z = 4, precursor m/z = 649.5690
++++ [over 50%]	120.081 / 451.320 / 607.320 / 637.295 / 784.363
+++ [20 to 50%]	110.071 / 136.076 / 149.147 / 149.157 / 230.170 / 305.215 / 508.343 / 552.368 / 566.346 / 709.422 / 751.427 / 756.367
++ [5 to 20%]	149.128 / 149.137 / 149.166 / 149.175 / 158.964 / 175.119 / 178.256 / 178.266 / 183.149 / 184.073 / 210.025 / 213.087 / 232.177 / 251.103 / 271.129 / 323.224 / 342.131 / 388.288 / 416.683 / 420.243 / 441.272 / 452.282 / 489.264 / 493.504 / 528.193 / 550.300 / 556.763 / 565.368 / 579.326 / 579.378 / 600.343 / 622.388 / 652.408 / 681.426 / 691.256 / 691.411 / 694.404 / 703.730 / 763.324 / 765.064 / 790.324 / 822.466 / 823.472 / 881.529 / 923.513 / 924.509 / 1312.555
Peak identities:
- 451.320: y(1)
- 120.081: imm(F)
- 637.295: b(3)
- 784.363: b(4)
- 566.346: y(2)
- 136.076: imm(Y)
- 756.367: a(4)
- 751.427: y(4)
- 305.215: intact tag
- 691.256: internal PDEGEY
- 342.131: internal PDE
- 528.193: internal PDEGE
- 420.243: b(1)
- 923.513: y(6)
- 694.404: y(3)
- 823.472: y(5) M+1
- 822.466: y(5)
Call: [TMTpro]-DC[Carbamidomethyl]GFPDEGEYVVTAGQDK[TMTpro], almost certain
Formula: C100[13C]14H173N23[15N]4O39S; Monoisotopic mass: 2594.2456 Da; Precursor error: +0.5 ppm; Matched intensity: 40%; Bonds covered: 9 of 17; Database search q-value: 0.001; Species: Mus musculus; Neutral mass: 2594.247 Da

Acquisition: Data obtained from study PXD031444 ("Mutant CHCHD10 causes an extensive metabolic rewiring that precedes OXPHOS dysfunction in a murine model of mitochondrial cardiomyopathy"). The sample derives from Mus musculus. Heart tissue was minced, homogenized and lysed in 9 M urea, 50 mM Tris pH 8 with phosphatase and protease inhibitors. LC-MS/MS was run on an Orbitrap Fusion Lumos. Conditions of this sample: material: heart. Protein digestion was performed with trypsin. For these measurements the instrument was Orbitrap Fusion Lumos and fragmentation was done by HCD.